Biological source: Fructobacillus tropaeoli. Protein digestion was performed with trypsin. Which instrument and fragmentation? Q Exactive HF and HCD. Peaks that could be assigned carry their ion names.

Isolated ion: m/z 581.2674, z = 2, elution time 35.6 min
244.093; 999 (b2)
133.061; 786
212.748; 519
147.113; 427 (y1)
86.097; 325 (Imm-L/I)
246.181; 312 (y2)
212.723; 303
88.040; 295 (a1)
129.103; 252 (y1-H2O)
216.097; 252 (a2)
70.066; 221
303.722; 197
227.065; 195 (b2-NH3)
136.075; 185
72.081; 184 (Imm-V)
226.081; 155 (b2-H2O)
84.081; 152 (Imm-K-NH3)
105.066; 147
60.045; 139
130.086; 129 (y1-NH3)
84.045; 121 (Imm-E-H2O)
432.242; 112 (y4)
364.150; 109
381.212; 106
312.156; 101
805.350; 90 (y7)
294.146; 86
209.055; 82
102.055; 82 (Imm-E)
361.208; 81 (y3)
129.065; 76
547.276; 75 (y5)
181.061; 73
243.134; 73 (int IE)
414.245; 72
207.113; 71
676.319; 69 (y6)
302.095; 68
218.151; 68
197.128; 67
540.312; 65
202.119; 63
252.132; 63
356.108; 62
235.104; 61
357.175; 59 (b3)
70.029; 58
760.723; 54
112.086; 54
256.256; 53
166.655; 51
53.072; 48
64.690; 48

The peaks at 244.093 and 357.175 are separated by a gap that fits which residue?
With a residue mass of 113.084, leucine or isoleucine (L/I) matches the gap of 113.082.

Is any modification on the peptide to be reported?
No.

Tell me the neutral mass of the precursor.
It comes to 1160.520 Da, via (m/z − 1.00728) × 2.

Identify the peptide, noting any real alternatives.
DQIEEDADVK
Probability correct: 99%

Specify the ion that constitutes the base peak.
m/z 244.093 is assigned as b2, that is, the first 2 residues (DQ), charge 1+.

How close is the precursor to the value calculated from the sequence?
The deviation from the calculated m/z of 581.2671 is +0.5 ppm.